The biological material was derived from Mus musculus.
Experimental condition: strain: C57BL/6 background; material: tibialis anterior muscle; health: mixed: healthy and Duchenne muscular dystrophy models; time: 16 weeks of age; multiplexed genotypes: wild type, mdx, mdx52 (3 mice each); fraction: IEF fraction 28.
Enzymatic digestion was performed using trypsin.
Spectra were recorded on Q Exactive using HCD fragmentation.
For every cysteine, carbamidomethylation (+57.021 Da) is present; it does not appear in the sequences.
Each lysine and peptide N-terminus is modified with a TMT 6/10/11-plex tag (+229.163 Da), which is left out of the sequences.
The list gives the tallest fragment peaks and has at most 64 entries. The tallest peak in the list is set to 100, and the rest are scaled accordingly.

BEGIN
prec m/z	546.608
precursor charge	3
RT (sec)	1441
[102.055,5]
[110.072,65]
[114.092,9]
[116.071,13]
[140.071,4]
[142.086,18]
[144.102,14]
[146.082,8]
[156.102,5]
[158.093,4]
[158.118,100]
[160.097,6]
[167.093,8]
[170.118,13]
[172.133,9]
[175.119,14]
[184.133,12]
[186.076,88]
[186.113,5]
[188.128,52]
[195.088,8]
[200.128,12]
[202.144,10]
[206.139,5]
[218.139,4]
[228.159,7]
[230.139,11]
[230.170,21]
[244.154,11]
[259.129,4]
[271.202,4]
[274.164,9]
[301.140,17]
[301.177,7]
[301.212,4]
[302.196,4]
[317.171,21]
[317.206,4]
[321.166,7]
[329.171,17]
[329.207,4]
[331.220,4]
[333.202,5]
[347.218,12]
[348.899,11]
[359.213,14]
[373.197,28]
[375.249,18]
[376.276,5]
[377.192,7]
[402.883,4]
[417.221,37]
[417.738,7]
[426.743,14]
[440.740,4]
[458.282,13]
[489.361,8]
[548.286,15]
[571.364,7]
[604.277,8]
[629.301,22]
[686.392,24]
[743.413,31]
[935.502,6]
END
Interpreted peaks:
* 175.119 = y1 +R
* 417.221 = y4 +GGQ
* 629.301 = y6 +PD
* 359.213 = b1 +E
* 458.282 = b2 +V
* 571.364 = b3 +L
* 686.392 = b4 +D
* 743.413 = b5 +G
* 440.740 = b6²⁺ +H
* 158.093 = y1-NH3
* 331.220 = a1
* 102.055 = E immonium
* 110.072 = H immonium
* 230.170 = cleaved tag
Peptide: EVLDGHEPDGGQR (confident)
Calculated mass: 1636.8008 Da
Bonds covered: 9 of 12
Precursor neutral mass: 1636.802 Da